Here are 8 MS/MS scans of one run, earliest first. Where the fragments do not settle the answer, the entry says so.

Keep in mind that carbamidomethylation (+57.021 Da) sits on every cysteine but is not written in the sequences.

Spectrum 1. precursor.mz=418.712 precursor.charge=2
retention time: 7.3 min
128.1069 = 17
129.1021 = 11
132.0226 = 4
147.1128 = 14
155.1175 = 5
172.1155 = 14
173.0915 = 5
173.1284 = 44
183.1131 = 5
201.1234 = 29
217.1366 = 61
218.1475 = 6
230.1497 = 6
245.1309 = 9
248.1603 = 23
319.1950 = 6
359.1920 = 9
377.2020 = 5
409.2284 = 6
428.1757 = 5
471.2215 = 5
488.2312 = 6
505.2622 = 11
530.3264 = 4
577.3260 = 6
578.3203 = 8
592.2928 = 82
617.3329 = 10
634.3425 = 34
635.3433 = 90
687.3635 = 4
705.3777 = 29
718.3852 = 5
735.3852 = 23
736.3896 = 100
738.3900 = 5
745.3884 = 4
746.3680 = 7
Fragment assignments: y1 +K = 147.1128; y2 +A = 218.1475; y3 +T = 319.1950; y5 +GE = 505.2622; y6 +S = 592.2928; y7 +L = 705.3777; b2 +ML = 245.1309; y1-H2O = 129.1021; y2-NH3 = 201.1234; y5-NH3 = 488.2312; y7-H2O = 687.3635; a2 = 217.1366
First choice: MLSGETAK [99%]
Bond coverage: 6 of 7; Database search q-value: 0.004; Order not shown by the fragments: G4-E5

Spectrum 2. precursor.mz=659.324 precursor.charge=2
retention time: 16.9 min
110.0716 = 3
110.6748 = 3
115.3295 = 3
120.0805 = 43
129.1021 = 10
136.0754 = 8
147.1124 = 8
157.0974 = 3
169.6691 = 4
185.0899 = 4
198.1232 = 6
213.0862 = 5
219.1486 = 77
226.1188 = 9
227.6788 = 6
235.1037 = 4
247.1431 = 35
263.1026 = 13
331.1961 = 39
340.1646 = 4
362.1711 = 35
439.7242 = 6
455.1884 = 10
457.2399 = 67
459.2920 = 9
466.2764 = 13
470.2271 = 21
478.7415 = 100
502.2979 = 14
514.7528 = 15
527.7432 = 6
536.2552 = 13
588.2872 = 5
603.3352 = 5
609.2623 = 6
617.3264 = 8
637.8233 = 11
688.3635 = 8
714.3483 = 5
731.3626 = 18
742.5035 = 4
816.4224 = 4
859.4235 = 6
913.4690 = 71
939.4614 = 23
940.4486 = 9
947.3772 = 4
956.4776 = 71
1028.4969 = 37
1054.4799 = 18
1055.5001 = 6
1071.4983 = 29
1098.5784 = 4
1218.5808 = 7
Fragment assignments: y1 +K = 147.1124; y3 +PS = 331.1961; y4 +K[+43.0058] = 502.2979; y5 +D = 617.3264; y6 +N = 731.3626; y7 +Q = 859.4235; y8 +P = 956.4776; y8(2+) = 478.7415; y9 +D = 1071.4983; y9(2+) = 536.2552; y10 +F = 1218.5808; b2 +VF = 247.1431; b3 +D = 362.1711; y1-H2O = 129.1021; y8-NH3(2+) = 470.2271; y9-NH3 = 1054.4799; y9-NH3(2+) = 527.7432; a2 = 219.1486; int. PS-CO = 157.0974; int. PS = 185.0899; int. PQ-CO = 198.1232; int. DP = 213.0862; int. PQ = 226.1188; int. FD = 263.1026; int. DPQN = 455.1884; imm. F = 120.0805
First choice: VFDPQNDK[+43.0058]PSK [90%]
Bond coverage: 9 of 10; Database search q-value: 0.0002; Protein: Actin-related protein 2/3 complex subunit 3 (ARPC3, O15145); Protein positions: 148-158; Order not shown by the fragments: P9-S10

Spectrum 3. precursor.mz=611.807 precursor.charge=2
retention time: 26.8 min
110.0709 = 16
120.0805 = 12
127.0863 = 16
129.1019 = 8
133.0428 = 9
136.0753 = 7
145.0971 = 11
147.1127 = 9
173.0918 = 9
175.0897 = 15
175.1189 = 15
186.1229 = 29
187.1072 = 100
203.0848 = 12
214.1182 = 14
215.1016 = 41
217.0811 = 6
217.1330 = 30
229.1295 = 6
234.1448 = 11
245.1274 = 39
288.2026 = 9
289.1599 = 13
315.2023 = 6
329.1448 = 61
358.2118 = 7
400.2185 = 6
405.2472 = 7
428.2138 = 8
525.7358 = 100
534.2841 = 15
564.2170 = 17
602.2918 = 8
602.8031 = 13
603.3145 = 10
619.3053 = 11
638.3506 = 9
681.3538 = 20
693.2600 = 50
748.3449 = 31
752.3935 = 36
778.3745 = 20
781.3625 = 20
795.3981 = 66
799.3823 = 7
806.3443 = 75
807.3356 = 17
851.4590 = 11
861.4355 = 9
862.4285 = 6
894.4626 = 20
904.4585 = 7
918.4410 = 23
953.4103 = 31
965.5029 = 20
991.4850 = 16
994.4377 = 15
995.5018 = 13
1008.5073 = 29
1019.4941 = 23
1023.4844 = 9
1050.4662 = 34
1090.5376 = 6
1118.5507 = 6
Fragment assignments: y1 +K = 147.1127; y2 +S = 234.1448; y3 +K[+43.0058] = 405.2472; y4 +E = 534.2841; y5 +F = 681.3538; y6 +N = 795.3981; y7 +V = 894.4626; y8 +N = 1008.5073; b2 +DV = 215.1016; b3 +N = 329.1448; b4 +V = 428.2138; y1-H2O = 129.1019; y6-NH3 = 778.3745; y8-NH3 = 991.4850; y9-NH3 = 1090.5376; a2 = 187.1072; a4 = 400.2185; prec-H2O(2+) = 602.8031; imm. F = 120.0805
First choice: DVNVNFEK[+43.0058]SK [90%]
Bond coverage: 8 of 9; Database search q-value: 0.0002; Protein: Prostaglandin E synthase 3 (PTGES3, Q15185); Protein positions: 26-35; Order not shown by the fragments: D1-V2

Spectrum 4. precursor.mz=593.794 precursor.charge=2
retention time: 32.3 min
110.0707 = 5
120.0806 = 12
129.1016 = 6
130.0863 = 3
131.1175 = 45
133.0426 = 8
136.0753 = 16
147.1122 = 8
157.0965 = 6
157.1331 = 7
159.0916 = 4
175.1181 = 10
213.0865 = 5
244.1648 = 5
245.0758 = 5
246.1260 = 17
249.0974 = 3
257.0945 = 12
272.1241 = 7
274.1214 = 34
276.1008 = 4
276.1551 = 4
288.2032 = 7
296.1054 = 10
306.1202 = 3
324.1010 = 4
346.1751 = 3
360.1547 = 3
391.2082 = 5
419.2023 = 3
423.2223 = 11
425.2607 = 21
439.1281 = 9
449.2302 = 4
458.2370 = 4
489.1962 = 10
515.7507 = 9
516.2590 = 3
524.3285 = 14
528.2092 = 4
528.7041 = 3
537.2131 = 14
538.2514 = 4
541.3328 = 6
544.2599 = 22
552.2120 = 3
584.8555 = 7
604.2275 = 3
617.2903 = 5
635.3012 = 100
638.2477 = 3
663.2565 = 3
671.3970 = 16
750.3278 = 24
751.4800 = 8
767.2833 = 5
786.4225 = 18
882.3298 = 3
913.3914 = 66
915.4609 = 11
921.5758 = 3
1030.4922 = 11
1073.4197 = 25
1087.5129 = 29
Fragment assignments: y1 +R = 175.1181; y2 +L = 288.2032; y3 +H = 425.2607; y4 +V = 524.3285; y5 +F = 671.3970; y6 +D = 786.4225; y7 +E = 915.4609; y7(2+) = 458.2370; y8 +D = 1030.4922; y8(2+) = 515.7507; y9 +G = 1087.5129; y9(2+) = 544.2599; b2 +VG = 157.0965; b3 +D = 272.1241; b6 +EDF = 663.2565; y7-H2O(2+) = 449.2302; a2 = 129.1016; imm. H = 110.0707; imm. F = 120.0806
First choice: VGDEDFVHLR [99%]
Bond coverage: 9 of 9; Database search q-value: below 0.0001; Protein: Cystatin-B (CSTB, P04080); Protein positions: 59-68; Order not shown by the fragments: none

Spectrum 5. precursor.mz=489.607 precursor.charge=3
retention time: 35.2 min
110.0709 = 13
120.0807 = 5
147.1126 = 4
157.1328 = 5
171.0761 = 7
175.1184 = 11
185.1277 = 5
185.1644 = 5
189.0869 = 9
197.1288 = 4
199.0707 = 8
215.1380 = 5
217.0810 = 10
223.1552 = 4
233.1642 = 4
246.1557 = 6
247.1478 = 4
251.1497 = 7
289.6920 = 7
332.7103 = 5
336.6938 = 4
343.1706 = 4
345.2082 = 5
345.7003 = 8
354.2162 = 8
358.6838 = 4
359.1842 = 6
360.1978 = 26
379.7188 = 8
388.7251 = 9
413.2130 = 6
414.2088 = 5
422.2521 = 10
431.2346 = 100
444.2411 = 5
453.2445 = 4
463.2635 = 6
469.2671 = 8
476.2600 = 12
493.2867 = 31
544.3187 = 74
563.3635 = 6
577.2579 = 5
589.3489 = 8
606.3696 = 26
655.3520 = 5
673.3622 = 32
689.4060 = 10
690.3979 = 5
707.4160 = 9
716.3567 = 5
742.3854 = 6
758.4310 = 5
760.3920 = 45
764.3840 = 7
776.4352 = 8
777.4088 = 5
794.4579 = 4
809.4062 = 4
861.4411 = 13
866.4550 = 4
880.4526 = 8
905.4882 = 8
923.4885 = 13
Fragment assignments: y1 +R = 175.1184; y2 +A = 246.1557; y3 +N = 360.1978; y4 +A = 431.2346; y5 +L = 544.3187; y6 +E = 673.3622; y7 +S = 760.3920; y8 +T = 861.4411; b2 +HL = 251.1497; b3 +K[+43.0058] = 422.2521; b4 +A = 493.2867; b4(2+) = 247.1478; b5 +L = 606.3696; b6 +T = 707.4160; b6(2+) = 354.2162; b8 +SE = 923.4885; y3-NH3 = 343.1706; y4-NH3 = 414.2088; y6-H2O = 655.3520; y7-H2O = 742.3854; b4-NH3 = 476.2600; b5-NH3 = 589.3489; b6-H2O = 689.4060; b6-NH3 = 690.3979; b6-H2O(2+) = 345.2082; b6-NH3(2+) = 345.7003; b7-H2O = 776.4352; b7-H2O(2+) = 388.7251; b8-H2O = 905.4882; b8-H2O(2+) = 453.2445; a2 = 223.1552; int. AL-CO = 157.1328; int. TS-H2O = 171.0761; int. AL = 185.1277; int. TS = 189.0869; int. LT-H2O = 197.1288; int. SE-H2O = 199.0707; int. LT = 215.1380; int. SE = 217.0810; imm. H = 110.0709
First choice: HLK[+43.0058]ALTSELANAR [90%]
Bond coverage: 11 of 12; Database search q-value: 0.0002; Protein: Moesin (MSN, P26038); Protein positions: 521-533; Order not shown by the fragments: H1-L2

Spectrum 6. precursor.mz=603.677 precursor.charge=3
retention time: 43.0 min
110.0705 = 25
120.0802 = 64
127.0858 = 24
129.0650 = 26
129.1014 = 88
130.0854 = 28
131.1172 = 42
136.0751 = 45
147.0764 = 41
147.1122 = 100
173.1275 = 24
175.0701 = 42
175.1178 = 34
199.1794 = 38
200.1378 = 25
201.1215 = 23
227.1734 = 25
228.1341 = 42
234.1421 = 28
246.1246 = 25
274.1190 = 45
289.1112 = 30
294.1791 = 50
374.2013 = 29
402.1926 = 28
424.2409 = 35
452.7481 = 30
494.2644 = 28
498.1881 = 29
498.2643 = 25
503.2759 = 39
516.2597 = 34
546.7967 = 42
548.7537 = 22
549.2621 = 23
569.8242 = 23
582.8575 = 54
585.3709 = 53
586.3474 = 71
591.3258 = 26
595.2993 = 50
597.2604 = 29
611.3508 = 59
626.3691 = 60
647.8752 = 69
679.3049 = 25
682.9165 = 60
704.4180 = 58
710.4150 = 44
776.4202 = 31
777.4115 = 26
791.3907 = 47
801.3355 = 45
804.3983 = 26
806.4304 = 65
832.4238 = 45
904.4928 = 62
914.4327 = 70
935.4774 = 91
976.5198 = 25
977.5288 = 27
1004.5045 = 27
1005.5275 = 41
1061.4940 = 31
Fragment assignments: y1 +K = 147.1122; y9(2+) = 591.3258; y10(2+) +I = 647.8752; y11(2+) +I = 704.4180; b2 +SS = 175.0701; b3 +N = 289.1112; b4 +L = 402.1926; y1-H2O = 129.1014; y1-NH3 = 130.0854; b5-NH3 = 498.2643; a2 = 147.0764; a4 = 374.2013; imm. H = 110.0705
First choice: SSNLIILEEHLKNK[+43.0058]K [20%]; SSNLIILEEHLK[+43.0058]NKK [15%]; other [65%]
Too few site-determining ions to place the modification firmly.

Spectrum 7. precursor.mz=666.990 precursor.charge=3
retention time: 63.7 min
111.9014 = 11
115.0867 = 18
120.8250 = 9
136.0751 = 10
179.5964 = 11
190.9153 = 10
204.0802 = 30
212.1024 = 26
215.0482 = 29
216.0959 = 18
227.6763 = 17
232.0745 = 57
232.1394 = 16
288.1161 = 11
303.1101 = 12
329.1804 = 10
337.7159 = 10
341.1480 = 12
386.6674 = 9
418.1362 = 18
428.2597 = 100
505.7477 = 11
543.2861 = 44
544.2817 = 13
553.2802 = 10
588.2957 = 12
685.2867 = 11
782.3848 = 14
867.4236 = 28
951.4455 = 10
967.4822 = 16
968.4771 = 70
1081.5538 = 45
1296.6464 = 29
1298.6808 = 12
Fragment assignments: y2 +GR = 232.1394; y4 +PV = 428.2597; y5 +D = 543.2861; y8 +N[-17.0265]NI = 867.4236; y9 +T = 968.4771; y10 +I = 1081.5538; y12 +SQ = 1296.6464; b2 +AC = 232.0745; b3 +A = 303.1101; b4 +D = 418.1362; y9-NH3 = 951.4455; b7-H2O = 685.2867; a2 = 204.0802; int. SQ = 216.0959; int. DAT = 288.1161; int. LSQ = 329.1804
First choice: ACADATLSQITN[-17.0265]NIDPVGR [40%]; ACADATLSQITNN[-17.0265]IDPVGR [35%]; other [25%]
Too few site-determining ions to place the modification firmly.

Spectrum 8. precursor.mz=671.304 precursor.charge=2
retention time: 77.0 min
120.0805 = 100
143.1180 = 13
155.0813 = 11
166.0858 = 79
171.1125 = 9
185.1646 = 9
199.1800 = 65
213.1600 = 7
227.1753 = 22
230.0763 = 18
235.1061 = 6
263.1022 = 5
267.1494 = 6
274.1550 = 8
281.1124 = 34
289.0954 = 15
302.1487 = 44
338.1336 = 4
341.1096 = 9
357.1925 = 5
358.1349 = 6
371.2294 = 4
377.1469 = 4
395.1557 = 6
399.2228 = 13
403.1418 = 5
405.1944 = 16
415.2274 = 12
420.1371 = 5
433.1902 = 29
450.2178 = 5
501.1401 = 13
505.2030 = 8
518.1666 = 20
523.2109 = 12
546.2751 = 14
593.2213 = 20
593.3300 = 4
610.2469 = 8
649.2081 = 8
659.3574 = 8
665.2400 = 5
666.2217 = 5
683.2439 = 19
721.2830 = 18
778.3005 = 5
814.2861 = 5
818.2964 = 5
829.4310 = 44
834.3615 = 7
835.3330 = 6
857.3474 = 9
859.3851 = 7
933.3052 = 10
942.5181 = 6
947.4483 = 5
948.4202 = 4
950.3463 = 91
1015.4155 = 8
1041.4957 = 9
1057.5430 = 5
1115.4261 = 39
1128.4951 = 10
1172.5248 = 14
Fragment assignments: y1 +F = 166.0858; y2 +D = 281.1124; y3 +G = 338.1336; y4 +G = 395.1557; y5 +Q = 523.2109; y6 +C = 683.2439; y7 +M = 814.2861; y10 +PGF = 1115.4261; b2 +II = 227.1753; b6 = 659.3574; b8 +CQ = 947.4483; y2-H2O = 263.1022; y4-H2O = 377.1469; y5-H2O = 505.2030; y6-H2O = 665.2400; y6-NH3 = 666.2217; a2 = 199.1800; int. PG = 155.0813; int. GGD = 230.0763; int. CQ = 289.0954; int. PGF = 302.1487; int. QGGD = 358.1349; int. CQGG = 403.1418; int. MCQ = 420.1371; int. PGFM = 433.1902; int. PGFMC = 593.2213; int. PGFMCQ = 721.2830; imm. F = 120.0805
First choice: IIPGFMCQGGDF [99%]
Bond coverage: 8 of 11; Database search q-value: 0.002; Order not shown by the fragments: P3-F5

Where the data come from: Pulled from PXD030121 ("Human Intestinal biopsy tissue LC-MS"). The sample under study is from Homo sapiens. Biopsy ground in liquid nitrogen, TCA/acetone precipitation, urea solubilisation, reduction/alkylation, trypsin digestion; EASY-nLC 1200 nanoflow LC, Orbitrap Exploris 480, label-free. Digestion: trypsin. Instrument and fragmentation method: Orbitrap Exploris 480, HCD.